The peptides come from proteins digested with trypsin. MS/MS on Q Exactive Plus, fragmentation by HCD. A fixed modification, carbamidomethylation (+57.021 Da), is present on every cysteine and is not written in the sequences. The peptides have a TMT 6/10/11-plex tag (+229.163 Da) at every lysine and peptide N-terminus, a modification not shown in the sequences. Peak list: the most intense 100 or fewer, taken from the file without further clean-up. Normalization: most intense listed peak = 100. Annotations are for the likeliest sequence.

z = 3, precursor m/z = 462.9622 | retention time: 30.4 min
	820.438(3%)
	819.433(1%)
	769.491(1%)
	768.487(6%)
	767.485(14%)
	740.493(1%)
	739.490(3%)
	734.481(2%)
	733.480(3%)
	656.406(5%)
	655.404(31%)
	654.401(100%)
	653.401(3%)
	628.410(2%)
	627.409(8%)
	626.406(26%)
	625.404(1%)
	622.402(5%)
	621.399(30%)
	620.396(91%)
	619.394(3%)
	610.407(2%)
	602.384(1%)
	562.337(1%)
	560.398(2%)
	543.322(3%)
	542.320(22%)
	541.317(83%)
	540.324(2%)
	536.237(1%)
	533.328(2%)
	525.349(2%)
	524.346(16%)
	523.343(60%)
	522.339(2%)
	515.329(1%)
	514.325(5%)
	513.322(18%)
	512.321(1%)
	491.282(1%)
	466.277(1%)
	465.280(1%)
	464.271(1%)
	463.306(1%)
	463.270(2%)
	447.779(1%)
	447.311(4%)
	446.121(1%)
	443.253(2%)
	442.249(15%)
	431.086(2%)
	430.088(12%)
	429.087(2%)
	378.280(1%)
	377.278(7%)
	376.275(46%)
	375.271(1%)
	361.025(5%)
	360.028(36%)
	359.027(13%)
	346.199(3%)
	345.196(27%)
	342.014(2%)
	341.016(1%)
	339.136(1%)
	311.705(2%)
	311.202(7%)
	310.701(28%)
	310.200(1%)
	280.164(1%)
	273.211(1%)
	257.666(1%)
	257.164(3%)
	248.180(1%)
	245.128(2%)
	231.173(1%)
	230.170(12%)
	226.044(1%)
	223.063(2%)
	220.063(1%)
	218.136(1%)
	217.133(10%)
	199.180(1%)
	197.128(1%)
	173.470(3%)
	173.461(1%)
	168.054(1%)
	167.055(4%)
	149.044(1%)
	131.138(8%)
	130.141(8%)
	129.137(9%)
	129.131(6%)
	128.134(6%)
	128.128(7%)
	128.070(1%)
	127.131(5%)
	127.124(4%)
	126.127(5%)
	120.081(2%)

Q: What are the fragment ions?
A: 376.275 y1 +K | 523.343 y2 +F | 620.396 y3 +P | 310.701 y3 2+ | 733.480 y4 +L | 345.196 b1 +D | 442.249 b2 +P | 541.317 b3 +V | 654.401 b4 +L | 767.485 b5 +L | 602.384 y3-H2O | 513.322 a3 | 626.406 a4 | 739.490 a5 | 197.128 int PV | 217.133 int PF-CO | 245.128 int PF | 120.081 imm F | 230.170 tag ion | 126.127 reporter | 127.124 reporter | 127.131 reporter | 128.128 reporter | 128.134 reporter | 129.131 reporter | 129.137 reporter | 130.141 reporter | 131.138 reporter | 218.136 int PF-CO isotope | 231.173 tag ion isotope | 311.202 y3 2+ isotope | 311.705 y3 2+ 2nd isotope | 346.199 b1 isotope | 377.278 y1 isotope | 378.280 y1 2nd isotope | 443.253 b2 isotope | 514.325 a3 isotope | 515.329 a3 2nd isotope | 524.346 y2 isotope | 525.349 y2 2nd isotope | 542.320 b3 isotope | 543.322 b3 2nd isotope | 621.399 y3 isotope | 622.402 y3 2nd isotope | 627.409 a4 isotope | 628.410 a4 2nd isotope | 655.404 b4 isotope | 656.406 b4 2nd isotope | 734.481 y4 isotope | 740.493 a5 isotope | 768.487 b5 isotope | 769.491 b5 2nd isotope

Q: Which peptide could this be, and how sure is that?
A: DPVLLPFK, probability 99%

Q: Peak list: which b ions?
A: b1, b2, b3, b4 and b5.